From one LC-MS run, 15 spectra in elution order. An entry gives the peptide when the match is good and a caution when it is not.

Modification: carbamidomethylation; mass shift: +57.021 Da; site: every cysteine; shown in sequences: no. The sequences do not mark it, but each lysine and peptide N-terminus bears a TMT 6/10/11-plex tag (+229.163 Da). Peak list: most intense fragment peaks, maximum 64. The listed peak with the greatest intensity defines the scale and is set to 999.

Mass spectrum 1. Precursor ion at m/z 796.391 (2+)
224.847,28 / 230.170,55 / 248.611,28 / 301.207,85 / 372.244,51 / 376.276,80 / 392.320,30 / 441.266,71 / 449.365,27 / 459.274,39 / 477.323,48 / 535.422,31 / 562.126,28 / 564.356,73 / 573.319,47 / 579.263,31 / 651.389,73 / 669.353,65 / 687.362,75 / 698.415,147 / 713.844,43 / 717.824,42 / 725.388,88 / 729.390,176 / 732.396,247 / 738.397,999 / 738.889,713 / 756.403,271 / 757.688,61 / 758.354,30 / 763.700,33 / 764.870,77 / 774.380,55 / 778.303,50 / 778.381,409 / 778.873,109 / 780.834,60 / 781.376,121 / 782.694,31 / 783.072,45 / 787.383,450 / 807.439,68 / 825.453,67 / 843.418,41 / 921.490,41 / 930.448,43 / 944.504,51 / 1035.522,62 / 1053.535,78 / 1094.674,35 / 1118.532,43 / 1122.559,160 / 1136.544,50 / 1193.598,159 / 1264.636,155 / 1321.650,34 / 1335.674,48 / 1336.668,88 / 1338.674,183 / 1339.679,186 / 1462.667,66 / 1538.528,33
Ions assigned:
| m/z | ion |
|---|---|
| 376.28 | y1 +K |
| 477.32 | y2 +T |
| 564.36 | y3 +S |
| 651.39 | y4 +S |
| 301.21 | b1 +A |
| 372.24 | b2 +A |
| 459.27 | b3 +S |
| 573.32 | b4 +N |
| 687.36 | b5 +N |
| 807.44 | y6-H3PO4 |
| 921.49 | y7-H3PO4 |
| 1035.52 | y8-H3PO4 |
| 1122.56 | y9-H3PO4 |
| 1193.60 | y10-H3PO4 |
| 441.27 | b3-H2O |
| 669.35 | b5-H2O |
| 843.42 | b7-H3PO4 |
| 930.45 | b8-H3PO4 |
| 1118.53 | b10-H3PO4 |
| 787.38 | p-H2O²⁺ |
| 230.17 | cleaved tag |
Rank 1: AASNNS(+79.97)SSSTK (prob. 0.55) / AASNNSS(+79.97)SSTK (prob. 0.40)
Localization is not certain.

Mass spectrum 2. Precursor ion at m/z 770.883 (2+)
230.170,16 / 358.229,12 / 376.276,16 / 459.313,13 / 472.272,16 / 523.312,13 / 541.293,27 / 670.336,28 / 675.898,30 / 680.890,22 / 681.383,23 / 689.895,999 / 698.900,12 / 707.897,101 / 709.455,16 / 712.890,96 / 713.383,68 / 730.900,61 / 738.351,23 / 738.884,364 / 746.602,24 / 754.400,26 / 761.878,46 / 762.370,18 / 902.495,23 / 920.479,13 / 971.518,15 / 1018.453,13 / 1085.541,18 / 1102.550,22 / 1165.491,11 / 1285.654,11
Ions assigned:
| m/z | ion |
|---|---|
| 376.28 | y1 +K |
| 523.31 | y2 +M(+15.99) |
| 902.50 | y5 +EHI |
| 358.23 | b1 +Q |
| 472.27 | b2 +N |
| 1018.45 | b6 |
| 1165.49 | b7 +M(+15.99) |
| 459.31 | y2-CH4SO |
| 709.46 | y4-CH4SO |
| 971.52 | y6-H3PO4 |
| 541.29 | b3-H3PO4 |
| 670.34 | b4-H3PO4 |
| 920.48 | b6-H3PO4 |
| 738.88 | p-CH4SO²⁺ |
| 761.88 | p-H2O²⁺ |
| 762.37 | p-NH3²⁺ |
| 230.17 | cleaved tag |
Rank 1: QNS(+79.97)EHIM(+15.99)K (prob. 0.90)
Modifications: phosphorylation on S3 and oxidation on M7
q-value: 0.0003

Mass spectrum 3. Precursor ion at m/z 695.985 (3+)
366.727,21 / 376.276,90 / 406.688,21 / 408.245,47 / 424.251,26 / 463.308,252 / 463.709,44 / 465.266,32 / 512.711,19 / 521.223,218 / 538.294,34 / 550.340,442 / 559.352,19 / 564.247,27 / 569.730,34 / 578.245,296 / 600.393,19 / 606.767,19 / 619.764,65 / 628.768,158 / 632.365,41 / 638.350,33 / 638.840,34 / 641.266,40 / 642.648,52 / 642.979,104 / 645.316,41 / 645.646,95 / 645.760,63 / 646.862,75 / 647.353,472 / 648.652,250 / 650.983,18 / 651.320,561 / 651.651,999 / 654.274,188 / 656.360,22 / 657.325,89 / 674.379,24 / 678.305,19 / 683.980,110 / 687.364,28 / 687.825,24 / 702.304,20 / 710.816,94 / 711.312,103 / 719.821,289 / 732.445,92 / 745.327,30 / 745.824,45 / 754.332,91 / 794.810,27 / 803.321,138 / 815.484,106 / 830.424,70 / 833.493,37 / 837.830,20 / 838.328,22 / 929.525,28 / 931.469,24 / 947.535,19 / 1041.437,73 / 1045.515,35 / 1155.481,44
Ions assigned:
| m/z | ion |
|---|---|
| 376.28 | y1 +K |
| 463.31 | y2 +S |
| 550.34 | y3 +S |
| 830.42 | y5 +S(+79.97)L |
| 931.47 | y6 +T |
| 1045.52 | y7 +N |
| 424.25 | b2 +GH |
| 538.29 | b3 +N |
| 406.69 | b5²⁺ +NC |
| 463.71 | b6²⁺ +N |
| 1041.44 | b7 +D |
| 521.22 | b7²⁺ |
| 1155.48 | b8 +N |
| 578.25 | b8²⁺ |
| 628.77 | b9²⁺ +T |
| 732.45 | y5-H3PO4 |
| 366.73 | y5-H3PO4²⁺ |
| 833.49 | y6-H3PO4 |
| 947.54 | y7-H3PO4 |
| 512.71 | b7-NH3²⁺ |
| 569.73 | b8-NH3²⁺ |
| 619.76 | b9-H2O²⁺ |
| 719.82 | b11-H3PO4²⁺ |
| 803.32 | b12-H2O²⁺ |
Rank 1: GHNNCNDNTS(+79.97)LSSK (prob. 0.98)
Modifications: phosphorylation on S10
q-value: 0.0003

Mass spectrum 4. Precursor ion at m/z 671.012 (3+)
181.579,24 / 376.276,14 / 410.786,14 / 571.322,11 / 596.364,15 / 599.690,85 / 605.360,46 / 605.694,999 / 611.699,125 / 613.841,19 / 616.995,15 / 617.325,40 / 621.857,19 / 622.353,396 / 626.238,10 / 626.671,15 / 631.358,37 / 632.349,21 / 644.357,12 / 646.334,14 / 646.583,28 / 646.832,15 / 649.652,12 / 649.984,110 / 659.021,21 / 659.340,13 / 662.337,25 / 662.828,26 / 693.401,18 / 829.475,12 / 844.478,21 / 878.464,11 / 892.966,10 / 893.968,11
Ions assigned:
| m/z | ion |
|---|---|
| 376.28 | y1 +K |
| 410.79 | y3²⁺ +SK |
| 693.40 | y7²⁺ |
| 626.24 | b3 +S(+79.97)ND |
Rank 1: S(+79.97)NDRLS(+79.97)ESKK (prob. 0.80) / S(+79.97)NDRLSES(+79.97)KK (prob. 0.10)
Localization is not certain.

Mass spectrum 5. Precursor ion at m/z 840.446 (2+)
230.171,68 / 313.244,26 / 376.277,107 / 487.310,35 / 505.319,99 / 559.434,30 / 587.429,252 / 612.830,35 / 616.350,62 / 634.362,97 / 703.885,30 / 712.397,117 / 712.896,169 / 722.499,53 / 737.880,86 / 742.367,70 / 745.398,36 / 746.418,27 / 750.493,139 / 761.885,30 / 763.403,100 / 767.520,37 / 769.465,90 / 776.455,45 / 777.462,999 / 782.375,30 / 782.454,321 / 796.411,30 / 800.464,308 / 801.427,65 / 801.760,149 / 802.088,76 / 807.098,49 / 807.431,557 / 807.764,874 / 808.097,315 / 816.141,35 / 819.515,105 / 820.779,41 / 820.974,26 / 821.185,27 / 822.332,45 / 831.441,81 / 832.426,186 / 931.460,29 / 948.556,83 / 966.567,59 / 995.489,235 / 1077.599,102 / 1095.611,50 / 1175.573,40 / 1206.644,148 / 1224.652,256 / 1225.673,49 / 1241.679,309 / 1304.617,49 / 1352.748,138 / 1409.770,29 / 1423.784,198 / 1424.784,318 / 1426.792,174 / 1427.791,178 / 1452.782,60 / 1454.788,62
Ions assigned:
| m/z | ion |
|---|---|
| 376.28 | y1 +K |
| 505.32 | y2 +E |
| 634.36 | y3 +E |
| 763.40 | y4 +E |
| 587.43 | b1 +K |
| 750.49 | b2 +Y |
| 1175.57 | b5 +S(+79.97)EE |
| 1304.62 | b6 +E |
| 487.31 | y2-H2O |
| 616.35 | y3-H2O |
| 745.40 | y4-H2O |
| 832.43 | y5-H3PO4 |
| 995.49 | y6-H3PO4 |
| 819.52 | b3-H3PO4 |
| 948.56 | b4-H3PO4 |
| 1077.60 | b5-H3PO4 |
| 1206.64 | b6-H3PO4 |
| 559.43 | a1 |
| 722.50 | a2 |
| 831.44 | p-H2O²⁺ |
| 230.17 | cleaved tag |
Rank 1: KYS(+79.97)EEEK (prob. 0.99)
Modifications: phosphorylation on S3
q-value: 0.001

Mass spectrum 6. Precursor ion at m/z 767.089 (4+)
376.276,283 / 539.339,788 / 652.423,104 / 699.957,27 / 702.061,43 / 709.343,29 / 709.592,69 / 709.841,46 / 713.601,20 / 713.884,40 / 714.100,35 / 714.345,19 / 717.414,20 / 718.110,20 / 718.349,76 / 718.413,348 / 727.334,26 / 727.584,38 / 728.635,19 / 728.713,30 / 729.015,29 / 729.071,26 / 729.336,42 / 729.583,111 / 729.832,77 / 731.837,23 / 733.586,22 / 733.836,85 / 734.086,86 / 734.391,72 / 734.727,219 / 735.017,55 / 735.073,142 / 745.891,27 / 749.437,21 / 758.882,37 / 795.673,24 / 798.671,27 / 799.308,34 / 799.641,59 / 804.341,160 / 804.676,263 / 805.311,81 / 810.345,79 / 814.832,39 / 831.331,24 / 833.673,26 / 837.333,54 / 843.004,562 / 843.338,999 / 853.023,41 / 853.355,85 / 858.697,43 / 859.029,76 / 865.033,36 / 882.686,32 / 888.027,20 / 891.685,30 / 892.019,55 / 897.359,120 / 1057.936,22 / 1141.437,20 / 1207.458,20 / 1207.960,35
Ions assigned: no ion series assigned
Rank 1: not identified

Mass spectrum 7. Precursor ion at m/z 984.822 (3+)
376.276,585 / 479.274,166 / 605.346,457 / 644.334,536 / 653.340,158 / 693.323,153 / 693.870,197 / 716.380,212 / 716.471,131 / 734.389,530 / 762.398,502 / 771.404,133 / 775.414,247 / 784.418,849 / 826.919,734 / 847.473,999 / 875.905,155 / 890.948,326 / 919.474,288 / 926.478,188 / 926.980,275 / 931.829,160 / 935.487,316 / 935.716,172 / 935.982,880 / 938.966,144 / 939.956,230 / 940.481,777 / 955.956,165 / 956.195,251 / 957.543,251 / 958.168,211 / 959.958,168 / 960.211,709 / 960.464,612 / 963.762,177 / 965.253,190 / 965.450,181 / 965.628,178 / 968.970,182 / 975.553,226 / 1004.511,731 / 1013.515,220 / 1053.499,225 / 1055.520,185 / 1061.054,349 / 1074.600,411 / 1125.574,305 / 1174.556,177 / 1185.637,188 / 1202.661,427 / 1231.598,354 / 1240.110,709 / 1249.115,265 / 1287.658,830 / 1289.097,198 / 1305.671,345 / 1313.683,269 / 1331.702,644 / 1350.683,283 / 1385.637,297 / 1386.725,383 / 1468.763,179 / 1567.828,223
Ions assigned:
| m/z | ion |
|---|---|
| 376.28 | y1 +K |
| 605.35 | y3 +ND |
| 734.39 | y4 +E |
| 847.47 | y5 +L |
| 1074.60 | y7 +NI |
| 1202.66 | y8 +Q |
| 1331.70 | y9 +E |
| 1468.76 | y10 +H |
| 1567.83 | y11 +V |
| 784.42 | y11²⁺ |
| 716.47 | b2 +KE |
| 1055.52 | b5 +GS(+79.97)D |
| 1385.64 | b8 +NTD |
| 693.32 | b8²⁺ |
| 875.91 | b11²⁺ +VHE |
| 1053.50 | b14²⁺ +QNI |
| 1174.56 | b16²⁺ +LE |
| 1289.10 | b18²⁺ +ND |
| 716.38 | y4-H2O |
| 1185.64 | y8-NH3 |
| 1313.68 | y9-H2O |
| 775.41 | y11-H2O²⁺ |
| 957.54 | b5-H3PO4 |
| 479.27 | b5-H3PO4²⁺ |
| 1287.66 | b8-H3PO4 |
| 644.33 | b8-H3PO4²⁺ |
| 1386.73 | b9-H3PO4 |
| 693.87 | b9-H3PO4²⁺ |
| 762.40 | b10-H3PO4²⁺ |
| 826.92 | b11-H3PO4²⁺ |
| 890.95 | b12-H3PO4²⁺ |
| 1004.51 | b14-H3PO4²⁺ |
| 1061.05 | b15-H3PO4²⁺ |
| 1125.57 | b16-H3PO4²⁺ |
| 1240.11 | b18-H3PO4²⁺ |
Rank 1: KEGS(+79.97)DNTDVHEQNILENDK (prob. 0.95)
Modifications: phosphorylation on S4
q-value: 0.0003

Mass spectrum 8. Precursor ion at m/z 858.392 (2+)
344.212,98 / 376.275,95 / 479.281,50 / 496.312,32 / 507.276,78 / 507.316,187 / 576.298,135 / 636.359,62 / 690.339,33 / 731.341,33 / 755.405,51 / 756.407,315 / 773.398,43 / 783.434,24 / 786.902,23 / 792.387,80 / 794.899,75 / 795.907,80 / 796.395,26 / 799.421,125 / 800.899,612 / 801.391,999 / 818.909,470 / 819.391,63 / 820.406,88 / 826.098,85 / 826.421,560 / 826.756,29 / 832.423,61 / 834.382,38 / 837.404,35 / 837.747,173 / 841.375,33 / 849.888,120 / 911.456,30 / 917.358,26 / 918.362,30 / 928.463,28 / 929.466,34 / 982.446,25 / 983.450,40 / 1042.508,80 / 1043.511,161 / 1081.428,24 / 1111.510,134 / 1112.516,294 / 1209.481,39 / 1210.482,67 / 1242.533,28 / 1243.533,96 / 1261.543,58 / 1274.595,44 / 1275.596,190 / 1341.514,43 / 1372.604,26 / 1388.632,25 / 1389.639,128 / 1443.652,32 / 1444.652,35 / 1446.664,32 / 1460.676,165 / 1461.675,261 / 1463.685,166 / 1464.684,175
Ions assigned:
| m/z | ion |
|---|---|
| 376.28 | y1 +K |
| 507.32 | y2 +M |
| 636.36 | y3 +E |
| 799.42 | y4 +Y |
| 928.46 | y5 +E |
| 1042.51 | y6 +N |
| 344.21 | b1 +N |
| 507.28 | b2 +Y |
| 917.36 | b5 +S(+79.97)NE |
| 1274.60 | y8-H3PO4 |
| 576.30 | b3-H3PO4 |
| 690.34 | b4-H3PO4 |
| 982.45 | b6-H3PO4 |
| 1242.53 | b8-H3PO4 |
| 479.28 | a2 |
| 918.36 | b5 isotope |
Rank 1: NYS(+79.97)NEYEMK (prob. 0.99)
Modifications: phosphorylation on S3
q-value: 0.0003

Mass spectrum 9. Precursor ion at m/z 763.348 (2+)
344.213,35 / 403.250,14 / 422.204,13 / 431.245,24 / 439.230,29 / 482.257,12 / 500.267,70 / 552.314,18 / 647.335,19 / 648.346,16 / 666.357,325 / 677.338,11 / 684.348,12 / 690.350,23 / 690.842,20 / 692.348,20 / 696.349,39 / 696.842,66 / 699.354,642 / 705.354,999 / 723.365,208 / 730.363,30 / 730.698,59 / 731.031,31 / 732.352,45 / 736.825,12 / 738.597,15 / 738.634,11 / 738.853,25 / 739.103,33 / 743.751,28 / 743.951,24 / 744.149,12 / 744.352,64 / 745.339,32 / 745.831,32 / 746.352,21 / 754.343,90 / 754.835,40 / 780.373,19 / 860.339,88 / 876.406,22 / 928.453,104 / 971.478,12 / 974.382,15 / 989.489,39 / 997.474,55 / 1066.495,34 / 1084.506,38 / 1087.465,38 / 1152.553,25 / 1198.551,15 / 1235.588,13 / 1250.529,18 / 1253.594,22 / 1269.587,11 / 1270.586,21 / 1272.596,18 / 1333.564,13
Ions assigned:
| m/z | ion |
|---|---|
| 439.23 | y3 +YTR |
| 552.31 | y4 +I |
| 666.36 | y5 +N |
| 928.45 | y7 +FD |
| 344.21 | b1 +N |
| 431.25 | b2 +S |
| 860.34 | b5 +S(+79.97)FD |
| 974.38 | b6 +N |
| 1087.47 | b7 +I |
| 1250.53 | b8 +Y |
| 422.20 | y3-NH3 |
| 648.35 | y5-H2O |
| 997.47 | y8-H3PO4 |
| 1084.51 | y9-H3PO4 |
| 500.27 | b3-H3PO4 |
| 647.34 | b4-H3PO4 |
| 876.41 | b6-H3PO4 |
| 989.49 | b7-H3PO4 |
| 1152.55 | b8-H3PO4 |
| 1253.59 | b9-H3PO4 |
| 1333.56 | b9-H2O |
| 403.25 | a2 |
| 754.34 | p-H2O²⁺ |
| 754.84 | p-NH3²⁺ |
Rank 1: NSS(+79.97)FDNIYTR (prob. 0.99)
Modifications: phosphorylation on S3
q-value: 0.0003

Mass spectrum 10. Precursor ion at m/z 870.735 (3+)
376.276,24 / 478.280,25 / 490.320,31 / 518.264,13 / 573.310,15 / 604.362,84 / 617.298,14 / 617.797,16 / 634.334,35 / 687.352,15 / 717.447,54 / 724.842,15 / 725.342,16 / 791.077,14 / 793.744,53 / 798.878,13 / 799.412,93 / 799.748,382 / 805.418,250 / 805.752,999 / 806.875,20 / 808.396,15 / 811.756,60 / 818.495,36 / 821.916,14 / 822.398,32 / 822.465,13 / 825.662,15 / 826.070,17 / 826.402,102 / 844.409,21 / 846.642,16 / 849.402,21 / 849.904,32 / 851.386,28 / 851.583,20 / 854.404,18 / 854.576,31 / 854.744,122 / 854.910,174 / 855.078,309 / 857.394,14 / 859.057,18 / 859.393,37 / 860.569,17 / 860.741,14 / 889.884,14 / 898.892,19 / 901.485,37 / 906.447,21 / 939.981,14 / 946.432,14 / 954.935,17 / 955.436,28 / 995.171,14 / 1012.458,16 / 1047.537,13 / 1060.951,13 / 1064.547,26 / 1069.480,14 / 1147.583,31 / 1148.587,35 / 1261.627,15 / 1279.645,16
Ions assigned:
| m/z | ion |
|---|---|
| 376.28 | y1 +K |
| 490.32 | y2 +N |
| 604.36 | y3 +N |
| 717.45 | y4 +L |
| 818.50 | y5 +T |
| 478.28 | y6²⁺ +H |
| 573.31 | b3 +DVE |
| 687.35 | b4 +N |
| 901.49 | b6 +LT |
| 1064.55 | b7 +Y |
| 1060.95 | b15²⁺ |
| 617.30 | y8-H2O²⁺ |
| 634.33 | y9-H3PO4²⁺ |
| 724.84 | y10-H3PO4²⁺ |
| 1147.58 | b8-H3PO4 |
| 1261.63 | b9-H3PO4 |
| 954.94 | b14-H3PO4²⁺ |
| 617.80 | y8-H2O²⁺ isotope |
| 725.34 | y10-H3PO4²⁺ isotope |
| 955.44 | b14-H3PO4²⁺ isotope |
| 1148.59 | b8-H3PO4 isotope |
Rank 1: DVENLTYT(+79.97)NS(+79.97)EHTLNNK (prob. 0.85) / DVENLTYTNS(+79.97)EHT(+79.97)LNNK (prob. 0.05)
Localization is not certain.
Modifications: phosphorylation on T8 and phosphorylation on S10
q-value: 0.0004

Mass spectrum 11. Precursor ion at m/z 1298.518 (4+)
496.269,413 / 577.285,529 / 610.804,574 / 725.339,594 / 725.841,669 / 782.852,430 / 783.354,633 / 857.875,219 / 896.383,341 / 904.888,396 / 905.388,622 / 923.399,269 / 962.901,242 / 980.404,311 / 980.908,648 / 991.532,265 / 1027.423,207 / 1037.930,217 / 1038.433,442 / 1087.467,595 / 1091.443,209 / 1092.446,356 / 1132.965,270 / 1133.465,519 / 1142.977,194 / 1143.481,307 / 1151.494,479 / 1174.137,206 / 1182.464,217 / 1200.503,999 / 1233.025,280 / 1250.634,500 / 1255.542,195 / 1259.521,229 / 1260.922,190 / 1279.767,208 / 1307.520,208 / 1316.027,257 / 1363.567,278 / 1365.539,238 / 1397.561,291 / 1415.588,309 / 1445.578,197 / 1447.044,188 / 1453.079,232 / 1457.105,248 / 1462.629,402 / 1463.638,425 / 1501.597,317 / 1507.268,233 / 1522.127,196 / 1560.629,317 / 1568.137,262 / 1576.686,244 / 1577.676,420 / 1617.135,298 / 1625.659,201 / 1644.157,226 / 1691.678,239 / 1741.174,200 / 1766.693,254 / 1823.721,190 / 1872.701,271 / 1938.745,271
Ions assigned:
| m/z | ion |
|---|---|
| 991.53 | y6 |
| 496.27 | y6²⁺ |
| 610.80 | y8²⁺ +ND |
| 725.34 | y10²⁺ +ND |
| 782.85 | y11²⁺ +D |
| 904.89 | y13²⁺ +ED |
| 1091.44 | y16²⁺ +EED |
| 577.29 | b3 +TMD |
| 1200.50 | b9 |
| 1363.57 | b10 +Y |
| 1462.63 | b11 +V |
| 1576.69 | b12 +N |
| 980.40 | b15²⁺ +HMD |
| 1316.03 | b20²⁺ |
| 1397.56 | b21²⁺ +Y |
| 1132.97 | y17-H2O²⁺ |
| 905.39 | b7-NH3 |
| 1307.52 | b20-NH3²⁺ |
| 725.84 | y10²⁺ isotope |
| 783.35 | y11²⁺ isotope |
| 980.91 | b15²⁺ isotope |
| 1133.47 | y17-H2O²⁺ isotope |
| 1463.64 | b11 isotope |
| 1577.68 | b12 isotope |
Rank 1: TMDSSNGYDYVNHMDNVQYS(+79.97)YDTEEDEDDNDNDNCRGQK (prob. 0.30) / TMDSSNGYDYVNHMDNVQY(+79.97)SYDTEEDEDDNDNDNCRGQK (prob. 0.25) / TMDSSNGYDYVNHMDNVQYSYDT(+79.97)EEDEDDNDNDNCRGQK (prob. 0.25) / TMDSSNGYDYVNHMDNVQYSY(+79.97)DTEEDEDDNDNDNCRGQK (prob. 0.05)
Localization is not certain.

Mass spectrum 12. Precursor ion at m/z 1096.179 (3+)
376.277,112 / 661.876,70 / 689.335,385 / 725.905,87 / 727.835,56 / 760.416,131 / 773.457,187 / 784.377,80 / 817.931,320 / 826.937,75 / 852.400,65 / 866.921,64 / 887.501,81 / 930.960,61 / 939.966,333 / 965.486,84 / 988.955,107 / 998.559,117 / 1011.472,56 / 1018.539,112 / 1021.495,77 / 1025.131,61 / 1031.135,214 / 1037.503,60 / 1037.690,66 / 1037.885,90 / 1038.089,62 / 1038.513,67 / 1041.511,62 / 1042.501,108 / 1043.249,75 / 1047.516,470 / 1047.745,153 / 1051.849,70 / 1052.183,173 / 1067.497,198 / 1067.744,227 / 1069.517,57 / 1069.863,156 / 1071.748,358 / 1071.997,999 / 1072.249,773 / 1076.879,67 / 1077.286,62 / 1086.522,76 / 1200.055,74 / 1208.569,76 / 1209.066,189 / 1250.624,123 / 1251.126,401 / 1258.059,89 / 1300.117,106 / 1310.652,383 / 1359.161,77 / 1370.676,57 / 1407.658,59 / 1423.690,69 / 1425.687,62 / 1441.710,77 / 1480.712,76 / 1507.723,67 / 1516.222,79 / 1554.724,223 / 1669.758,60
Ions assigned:
| m/z | ion |
|---|---|
| 773.46 | y7 |
| 887.50 | y8 +N |
| 1018.54 | y9 +M |
| 1310.65 | y11 +YE |
| 1425.69 | y12 +D |
| 1554.72 | y13 +E |
| 1669.76 | y14 +D |
| 1407.66 | y21²⁺ |
| 689.34 | b4 |
| 852.40 | b5 +Y |
| 965.49 | b6 +I |
| 661.88 | b7²⁺ +K |
| 725.91 | b8²⁺ +Q |
| 866.92 | b10²⁺ +S(+79.97)D |
| 988.96 | b12²⁺ +ED |
| 1209.07 | y18-H2O²⁺ |
| 1250.62 | y19-H3PO4²⁺ |
| 760.42 | b9-H3PO4²⁺ |
| 817.93 | b10-H3PO4²⁺ |
| 939.97 | b12-H3PO4²⁺ |
| 1021.50 | b13-H3PO4²⁺ |
| 1208.57 | b16-H3PO4²⁺ |
| 1507.72 | b22-H3PO4²⁺ |
Rank 1: NETDYIKQS(+79.97)DEDYEMNPSITSLR (prob. 0.99)
Modifications: phosphorylation on S9
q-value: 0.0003

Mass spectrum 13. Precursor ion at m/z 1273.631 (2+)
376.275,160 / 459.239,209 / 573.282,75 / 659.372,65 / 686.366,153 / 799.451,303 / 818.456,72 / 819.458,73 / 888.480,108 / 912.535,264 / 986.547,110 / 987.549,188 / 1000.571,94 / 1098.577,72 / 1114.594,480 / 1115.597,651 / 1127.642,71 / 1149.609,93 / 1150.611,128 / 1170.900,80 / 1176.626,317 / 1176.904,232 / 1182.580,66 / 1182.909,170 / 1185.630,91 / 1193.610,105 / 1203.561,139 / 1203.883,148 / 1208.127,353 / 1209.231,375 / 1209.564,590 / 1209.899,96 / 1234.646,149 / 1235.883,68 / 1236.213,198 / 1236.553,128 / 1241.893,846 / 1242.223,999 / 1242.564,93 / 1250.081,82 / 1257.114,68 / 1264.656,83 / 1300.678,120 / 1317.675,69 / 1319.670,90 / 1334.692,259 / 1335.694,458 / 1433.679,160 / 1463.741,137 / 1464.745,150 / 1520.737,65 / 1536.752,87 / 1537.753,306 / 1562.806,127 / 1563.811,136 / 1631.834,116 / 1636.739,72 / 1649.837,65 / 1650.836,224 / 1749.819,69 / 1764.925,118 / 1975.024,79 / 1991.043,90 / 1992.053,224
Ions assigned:
| m/z | ion |
|---|---|
| 376.28 | y1 +K |
| 818.46 | y5 |
| 459.24 | b2 +ND |
| 573.28 | b3 +N |
| 686.37 | b4 +L |
| 799.45 | b5 +I |
| 912.54 | b6 +I |
| 1114.59 | b8 +SD |
| 1185.63 | b9 +A |
| 986.55 | y7-H3PO4 |
| 1149.61 | y8-H3PO4 |
| 1334.69 | y10-H3PO4 |
| 1536.75 | y12-H3PO4 |
| 1649.84 | y13-H3PO4 |
| 819.46 | y5 isotope |
| 1115.60 | b8 isotope |
| 1150.61 | y8-H3PO4 isotope |
Rank 1: NDNLIISDANYVS(+79.97)NNVDK (prob. 0.99)
Modifications: phosphorylation on S13
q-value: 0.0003

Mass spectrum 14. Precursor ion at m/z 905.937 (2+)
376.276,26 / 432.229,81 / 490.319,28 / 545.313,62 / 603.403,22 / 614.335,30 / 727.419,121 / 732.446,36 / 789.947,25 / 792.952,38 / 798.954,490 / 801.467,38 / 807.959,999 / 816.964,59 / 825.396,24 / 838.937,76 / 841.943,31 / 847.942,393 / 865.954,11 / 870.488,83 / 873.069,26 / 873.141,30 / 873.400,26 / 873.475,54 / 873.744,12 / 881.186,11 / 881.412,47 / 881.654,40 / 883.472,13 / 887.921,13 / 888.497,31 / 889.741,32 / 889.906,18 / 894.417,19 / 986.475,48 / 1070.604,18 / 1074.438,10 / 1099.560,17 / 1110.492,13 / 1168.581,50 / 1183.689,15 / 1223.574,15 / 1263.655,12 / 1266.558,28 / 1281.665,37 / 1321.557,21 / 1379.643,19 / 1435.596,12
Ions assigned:
| m/z | ion |
|---|---|
| 376.28 | y1 +K |
| 490.32 | y2 +N |
| 603.40 | y3 +I |
| 732.45 | y4 +E |
| 986.48 | y6 +SS(+79.97) |
| 1099.56 | y7 +I |
| 1266.56 | y8 +S(+79.97) |
| 1379.64 | y9 +I |
| 432.23 | b2 +SD |
| 545.31 | b3 +I |
| 825.40 | b5 +S(+79.97)I |
| 1321.56 | b9 |
| 1435.60 | b10 +N |
| 801.47 | y5-H3PO4 |
| 888.50 | y6-H3PO4 |
| 1168.58 | y8-H3PO4 |
| 1281.67 | y9-H3PO4 |
| 614.34 | b4-H3PO4 |
| 727.42 | b5-H3PO4 |
| 894.42 | b6-H2O |
| 1110.49 | b8-H3PO4 |
| 1223.57 | b9-H3PO4 |
Rank 1: SDIS(+79.97)ISS(+79.97)EINK (prob. 0.60) / SDIS(+79.97)IS(+79.97)SEINK (prob. 0.35)
Localization is not certain.

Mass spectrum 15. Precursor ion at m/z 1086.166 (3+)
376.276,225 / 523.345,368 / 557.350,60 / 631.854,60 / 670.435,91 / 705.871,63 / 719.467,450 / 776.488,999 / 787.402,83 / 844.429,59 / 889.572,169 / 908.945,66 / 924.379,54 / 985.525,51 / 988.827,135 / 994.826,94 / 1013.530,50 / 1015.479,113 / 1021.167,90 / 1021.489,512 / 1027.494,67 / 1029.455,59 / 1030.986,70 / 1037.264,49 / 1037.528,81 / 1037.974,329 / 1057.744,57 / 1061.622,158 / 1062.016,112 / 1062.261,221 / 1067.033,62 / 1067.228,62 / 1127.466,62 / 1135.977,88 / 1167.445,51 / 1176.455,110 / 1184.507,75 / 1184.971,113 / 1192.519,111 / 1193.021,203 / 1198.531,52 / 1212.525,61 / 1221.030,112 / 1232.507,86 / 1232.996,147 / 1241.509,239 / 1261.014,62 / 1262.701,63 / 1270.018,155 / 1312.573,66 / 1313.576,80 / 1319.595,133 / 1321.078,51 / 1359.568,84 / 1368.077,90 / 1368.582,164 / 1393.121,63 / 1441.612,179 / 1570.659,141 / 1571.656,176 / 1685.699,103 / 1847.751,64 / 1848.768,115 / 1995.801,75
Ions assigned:
| m/z | ion |
|---|---|
| 376.28 | y1 +K |
| 523.35 | y2 +F |
| 719.47 | y4 +PV |
| 776.49 | y5 +G |
| 889.57 | y6 +L |
| 1061.62 | y8 +GD |
| 1262.70 | y10 +NS |
| 631.85 | y10²⁺ |
| 557.35 | b3 +VEV |
| 670.44 | b4 +L |
| 1198.53 | b8 |
| 1312.57 | b9 +N |
| 1441.61 | b10 +E |
| 1570.66 | b11 +E |
| 1847.75 | b13 +NY |
| 985.53 | b7-H3PO4 |
| 1313.58 | b9 isotope |
| 1571.66 | b11 isotope |
| 1848.77 | b13 isotope |
Rank 1: VEVLS(+79.97)DMDNEENYM(+15.99)NSGDLGPVFK (prob. 0.99)
Modifications: phosphorylation on S5 and oxidation on M14
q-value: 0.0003

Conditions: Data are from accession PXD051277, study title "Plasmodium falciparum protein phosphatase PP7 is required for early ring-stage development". This sample is of Plasmodium falciparum 3D7 origin. Experimental condition: strain: 3D7 DiCre PP7-HA:loxP; material: schizonts (saponin-lysed parasite pellet); medium: RPMI 1640 with Albumax II in human erythrocytes; extract: SMOAC phosphopeptide enrichment, basic reversed-phase fractionation; tmt channels: vehicle (DMSO) vs rapamycin-induced PP7 disruption, 5 each; fraction: fraction 4. The peptides result from digestion with trypsin. Recorded with CID fragmentation (instrument: Orbitrap Eclipse).